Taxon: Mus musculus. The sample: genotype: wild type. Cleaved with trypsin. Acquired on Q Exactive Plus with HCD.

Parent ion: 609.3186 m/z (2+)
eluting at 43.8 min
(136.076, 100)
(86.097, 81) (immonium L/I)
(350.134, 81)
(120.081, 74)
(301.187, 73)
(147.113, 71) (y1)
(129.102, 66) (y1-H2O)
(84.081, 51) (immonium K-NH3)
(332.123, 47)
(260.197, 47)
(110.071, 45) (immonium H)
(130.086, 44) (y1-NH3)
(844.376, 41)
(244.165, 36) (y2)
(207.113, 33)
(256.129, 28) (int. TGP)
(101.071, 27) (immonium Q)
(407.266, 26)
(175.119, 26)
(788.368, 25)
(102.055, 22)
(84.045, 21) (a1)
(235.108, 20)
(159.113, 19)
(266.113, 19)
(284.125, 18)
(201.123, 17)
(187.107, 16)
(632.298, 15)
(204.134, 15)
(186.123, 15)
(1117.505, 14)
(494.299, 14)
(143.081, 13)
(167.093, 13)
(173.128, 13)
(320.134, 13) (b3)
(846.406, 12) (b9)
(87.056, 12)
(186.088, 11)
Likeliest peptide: [-17.0265]-QAHTGPSALQPK
Conf.: probable
Modifications: cyclisation to pyroglutamate on the N-terminus; Precursor error: +2.1 ppm; Cleavages seen: 4 of 11; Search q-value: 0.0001; Protein: Protein bassoon (Bsn, O88737); Taxon: Mus musculus; Measured neutral mass: 1216.623 Da